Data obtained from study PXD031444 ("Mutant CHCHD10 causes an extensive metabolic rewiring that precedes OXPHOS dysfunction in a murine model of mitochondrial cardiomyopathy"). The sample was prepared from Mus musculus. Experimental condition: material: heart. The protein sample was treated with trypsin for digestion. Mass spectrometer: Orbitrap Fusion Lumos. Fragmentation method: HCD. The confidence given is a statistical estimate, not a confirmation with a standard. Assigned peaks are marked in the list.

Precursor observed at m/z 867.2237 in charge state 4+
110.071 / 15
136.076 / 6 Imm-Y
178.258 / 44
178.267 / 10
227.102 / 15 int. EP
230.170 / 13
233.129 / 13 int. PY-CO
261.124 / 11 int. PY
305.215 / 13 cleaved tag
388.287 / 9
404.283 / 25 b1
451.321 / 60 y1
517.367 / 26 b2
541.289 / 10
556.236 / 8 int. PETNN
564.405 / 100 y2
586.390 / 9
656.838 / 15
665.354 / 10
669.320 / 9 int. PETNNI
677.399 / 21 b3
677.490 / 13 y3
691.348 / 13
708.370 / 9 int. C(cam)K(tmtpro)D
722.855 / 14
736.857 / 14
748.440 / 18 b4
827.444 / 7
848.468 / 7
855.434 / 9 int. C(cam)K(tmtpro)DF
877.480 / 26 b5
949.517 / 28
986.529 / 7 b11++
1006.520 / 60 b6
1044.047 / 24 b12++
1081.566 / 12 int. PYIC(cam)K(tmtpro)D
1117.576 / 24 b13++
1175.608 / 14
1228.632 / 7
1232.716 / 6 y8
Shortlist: {"(tmtpro)-VIC(cam)AEEPYIC(cam)K(tmtpro)DFPETNNILK(tmtpro)": "confident"}
Calculated monoisotopic mass: 3464.8505 Da; Precursor mass error: +4.4 ppm; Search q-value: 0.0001; Organism: Mus musculus